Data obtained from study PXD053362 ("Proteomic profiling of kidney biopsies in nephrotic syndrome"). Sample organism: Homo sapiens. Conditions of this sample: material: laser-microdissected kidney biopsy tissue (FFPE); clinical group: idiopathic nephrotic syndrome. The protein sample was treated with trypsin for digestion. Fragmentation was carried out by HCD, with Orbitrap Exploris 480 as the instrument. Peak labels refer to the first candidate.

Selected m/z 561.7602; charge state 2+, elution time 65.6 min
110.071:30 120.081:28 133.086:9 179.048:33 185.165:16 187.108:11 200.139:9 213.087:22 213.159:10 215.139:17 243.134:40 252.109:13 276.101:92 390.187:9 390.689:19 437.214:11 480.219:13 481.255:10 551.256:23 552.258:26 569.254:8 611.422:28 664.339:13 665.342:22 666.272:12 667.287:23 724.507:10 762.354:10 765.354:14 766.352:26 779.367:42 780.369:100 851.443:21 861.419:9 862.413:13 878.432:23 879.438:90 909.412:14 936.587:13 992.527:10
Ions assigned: 120.081 is Imm-F | 179.048 is y_1 | 200.139 is a_2 | 276.101 is y_2 | 569.254 is b_5-18 | 766.352 is y_6
What it could be: {"QVETELFPC[Carbamidomethyl]": 0.50}
Neutral mass: 1121.506 Da